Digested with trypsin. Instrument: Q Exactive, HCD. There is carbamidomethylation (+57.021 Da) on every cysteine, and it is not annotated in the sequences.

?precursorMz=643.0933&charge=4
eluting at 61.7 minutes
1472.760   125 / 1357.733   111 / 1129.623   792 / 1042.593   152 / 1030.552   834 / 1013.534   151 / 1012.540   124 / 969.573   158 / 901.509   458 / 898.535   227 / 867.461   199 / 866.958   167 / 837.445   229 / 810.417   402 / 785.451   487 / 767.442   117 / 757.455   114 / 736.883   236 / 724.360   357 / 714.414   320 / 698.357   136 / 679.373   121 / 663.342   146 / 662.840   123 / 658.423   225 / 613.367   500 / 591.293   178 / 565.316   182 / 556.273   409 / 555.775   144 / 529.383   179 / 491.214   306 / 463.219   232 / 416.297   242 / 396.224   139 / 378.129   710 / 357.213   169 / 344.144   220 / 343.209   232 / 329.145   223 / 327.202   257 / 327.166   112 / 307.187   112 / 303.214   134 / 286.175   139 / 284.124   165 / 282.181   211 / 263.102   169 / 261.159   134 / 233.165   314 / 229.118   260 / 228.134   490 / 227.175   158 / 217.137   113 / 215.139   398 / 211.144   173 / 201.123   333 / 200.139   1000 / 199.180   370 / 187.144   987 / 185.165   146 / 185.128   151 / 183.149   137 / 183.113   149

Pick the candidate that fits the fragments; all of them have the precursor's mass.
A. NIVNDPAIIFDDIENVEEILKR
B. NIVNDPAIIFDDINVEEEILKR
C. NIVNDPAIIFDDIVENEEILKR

The answer is C. Ion matches (b and y): 17 for A, 17 for B and 19 for C.

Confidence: 0.99
Ion assignments: int(AI) 185.128, int(II-CO) 199.180, a2 200.139, int(DI-CO) 201.123, int(II) 227.175, b2 228.134, int(DI) 229.118, int(IF-CO) 233.165, int(IF) 261.159, int(FD) 263.102, int(PAI) 282.181, int(DPA) 284.124, y2 303.214, b3 327.202, int(VND) 329.145, int(DDI) 344.144, int(FDD) 378.129, y3 416.297, int(IFDD) 491.214, y4 529.383, b5 556.273, y9^2+ 565.316, y5 658.423, y11^2+ 679.373, b7 724.360, y12^2+ 736.883, y13^2+ 810.417, b8 837.445, y14^2+ 866.958, y14^2+ isotope 867.461, y7 901.509, y8-H2O 1012.540, y8-NH3 1013.534, y8 1030.552, y9 1129.623, y11 1357.733, y12 1472.760
Likely also present: TIAAIEAGDKEAATAALAIATPLLDR (4+, m/z 642.36): b2 215.139, b3 286.175, b4 357.213, y5 613.367, y6 714.414, y7 785.451, y8 898.535, y9 969.573